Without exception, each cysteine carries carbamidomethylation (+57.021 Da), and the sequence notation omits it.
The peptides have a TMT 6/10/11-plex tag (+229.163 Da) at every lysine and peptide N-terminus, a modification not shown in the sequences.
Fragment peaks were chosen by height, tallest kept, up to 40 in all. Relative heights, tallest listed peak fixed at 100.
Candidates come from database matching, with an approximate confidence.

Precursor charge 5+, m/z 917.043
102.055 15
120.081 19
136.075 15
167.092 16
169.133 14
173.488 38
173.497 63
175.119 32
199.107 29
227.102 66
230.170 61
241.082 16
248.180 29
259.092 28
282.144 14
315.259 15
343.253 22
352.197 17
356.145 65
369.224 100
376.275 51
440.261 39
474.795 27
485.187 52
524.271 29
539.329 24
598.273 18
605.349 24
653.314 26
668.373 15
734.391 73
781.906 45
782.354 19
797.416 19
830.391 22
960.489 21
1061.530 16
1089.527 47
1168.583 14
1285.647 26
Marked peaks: 175.119 is y(1) +R, 369.224 is y(3) +PP, 440.261 is y(4) +A, 539.329 is y(5) +V, 668.373 is y(6) +E, 797.416 is y(7) +E, 1168.583 is y(10) +EEI, 781.906 is y(14)(2+), 605.349 is b(3) +VFE, 734.391 is b(4) +E, 960.489 is b(6) +PE, 1089.527 is b(7) +E, 1285.647 is b(9) +PV, 352.197 is y(3)-NH3, 1061.530 is a(7), 199.107 is internal-EP-CO, 227.102 is internal-EP, 241.082 is internal-EE-H2O, 259.092 is internal-EE, 282.144 is internal-PPS, 356.145 is internal-EEP, 485.187 is internal-EEPE, 524.271 is internal-PPSIE, 598.273 is internal-PEEEI, 653.314 is internal-PPSIEE, 102.055 is Imm-E, 120.081 is Imm-F, 230.170 is cleaved tag
What it could be:
1) VFEEPEEPVPEEEIPEEPPSIEEEPPSIEEIEEVAPPR [90%]
Modified residues: only the fixed ones
Formula: C201[13C]4H311N42[15N]O75
Share of listed intensity explained: 74%
Protein: Titin (A0A480SN35)

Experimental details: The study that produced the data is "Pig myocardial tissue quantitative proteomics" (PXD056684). Source species: Sus scrofa domesticus. Sample details: strain: Large White; material: myocardial tissue. Protein digestion was performed with trypsin. Tandem mass spectra were obtained on Orbitrap Fusion by means of HCD fragmentation.